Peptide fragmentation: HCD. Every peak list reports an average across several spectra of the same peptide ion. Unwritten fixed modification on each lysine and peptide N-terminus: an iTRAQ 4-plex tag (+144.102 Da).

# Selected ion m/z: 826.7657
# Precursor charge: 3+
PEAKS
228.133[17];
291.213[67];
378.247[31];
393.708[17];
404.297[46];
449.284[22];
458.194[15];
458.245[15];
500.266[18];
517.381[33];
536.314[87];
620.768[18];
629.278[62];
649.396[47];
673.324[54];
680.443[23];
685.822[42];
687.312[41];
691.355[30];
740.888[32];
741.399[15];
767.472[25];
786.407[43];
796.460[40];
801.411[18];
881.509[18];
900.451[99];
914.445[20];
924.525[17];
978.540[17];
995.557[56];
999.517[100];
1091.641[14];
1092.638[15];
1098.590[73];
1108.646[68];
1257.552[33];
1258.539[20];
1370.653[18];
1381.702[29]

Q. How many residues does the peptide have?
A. 19 residues.

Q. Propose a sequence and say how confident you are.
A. NAQNDLNDNNILNNSYILK
Est. probability: 0.99

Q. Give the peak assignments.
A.
1108.646 → y8
291.213 → y1
995.557 → y7
404.297 → y2
687.312 → b5
517.381 → y3
1257.552 → b10
767.472 → y5
680.443 → y4
914.445 → b7
1258.539 → b10 13C
1370.653 → b11
881.509 → y6
978.540 → y7-NH3
458.245 → b3

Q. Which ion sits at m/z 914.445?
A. m/z 914.445 corresponds to b7, i.e. the first 7 residues (NAQNDLN), charge 1+.

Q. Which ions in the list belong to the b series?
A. b3, b5, b7, b10 and b11.

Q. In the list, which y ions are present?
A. y1, y2, y3, y4, y5, y6, y7 and y8.